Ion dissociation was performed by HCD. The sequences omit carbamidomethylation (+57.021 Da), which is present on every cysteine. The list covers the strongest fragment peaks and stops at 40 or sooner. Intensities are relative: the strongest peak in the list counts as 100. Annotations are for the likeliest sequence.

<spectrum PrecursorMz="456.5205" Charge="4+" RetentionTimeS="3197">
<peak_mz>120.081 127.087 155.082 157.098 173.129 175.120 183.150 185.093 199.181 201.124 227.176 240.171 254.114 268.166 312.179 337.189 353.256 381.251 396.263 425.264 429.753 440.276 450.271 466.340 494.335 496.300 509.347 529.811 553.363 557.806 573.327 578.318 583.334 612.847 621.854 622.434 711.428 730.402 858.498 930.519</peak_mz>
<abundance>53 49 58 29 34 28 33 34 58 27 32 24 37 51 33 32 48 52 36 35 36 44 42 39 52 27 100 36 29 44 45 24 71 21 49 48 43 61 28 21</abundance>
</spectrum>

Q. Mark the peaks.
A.
175.120	y1 +R
312.179	y2 +H
425.264	y3 +L
496.300	y4 +A
583.334	y5 +S
730.402	y6 +F
930.519	y8 +SL
557.806	y10^2 +PS
396.263	b4
509.347	b5 +L
622.434	b6 +L
268.166	int GPI
381.251	int GPIL
120.081	imm F

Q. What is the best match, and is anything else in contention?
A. KGPILLSPSSLFSALHR (confidence 0.99)